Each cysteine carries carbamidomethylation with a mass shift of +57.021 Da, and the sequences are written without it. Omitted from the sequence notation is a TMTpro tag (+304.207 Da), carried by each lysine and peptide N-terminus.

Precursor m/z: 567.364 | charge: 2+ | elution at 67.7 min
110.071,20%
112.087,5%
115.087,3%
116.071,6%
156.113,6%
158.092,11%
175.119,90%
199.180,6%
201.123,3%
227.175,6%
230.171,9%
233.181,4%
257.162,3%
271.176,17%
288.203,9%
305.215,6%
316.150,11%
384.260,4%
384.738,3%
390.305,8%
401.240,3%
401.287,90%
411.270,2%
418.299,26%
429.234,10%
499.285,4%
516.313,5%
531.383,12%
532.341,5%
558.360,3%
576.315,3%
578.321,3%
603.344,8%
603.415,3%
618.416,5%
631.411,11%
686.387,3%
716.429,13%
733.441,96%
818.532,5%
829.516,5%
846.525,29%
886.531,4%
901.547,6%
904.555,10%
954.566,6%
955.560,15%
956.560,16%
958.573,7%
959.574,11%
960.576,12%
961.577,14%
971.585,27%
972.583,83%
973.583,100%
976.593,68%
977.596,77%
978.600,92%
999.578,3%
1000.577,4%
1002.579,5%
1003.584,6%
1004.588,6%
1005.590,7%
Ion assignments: imm(R-NH3) = 112.087; y1-NH3+ = 158.092; y1+ = 175.119; y2-NH3+ = 271.176; y2+ = 288.203; cleaved tag = 305.215; ISD internal = 316.150; y3-NH3+ = 384.260; a1+ = 390.305; y3+ = 401.287; b1+ = 418.299; ISDI internal = 429.234; y4-NH3+ = 499.285; y4+ = 516.313; b2+ = 531.383; parent-H2O++ = 558.360; y5+ = 603.344; b3+ = 618.416; y6+ = 716.429; b4+ = 733.441; a5+ = 818.532; b5+ = 846.525
Top candidate: LISDIIR (confidence 85%); IISDLIR (confidence 10%)
Molecular formula: C45[13C]7H93N11[15N]2O14
Intensity explained: 41%
Measured neutral mass: 1132.713 Da

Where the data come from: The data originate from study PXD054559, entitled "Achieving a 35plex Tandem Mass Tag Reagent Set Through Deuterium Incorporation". The sample comes from Homo sapiens. Recorded for this sample: material: cells. Protein digestion was performed with trypsin. Dissociation method: HCD.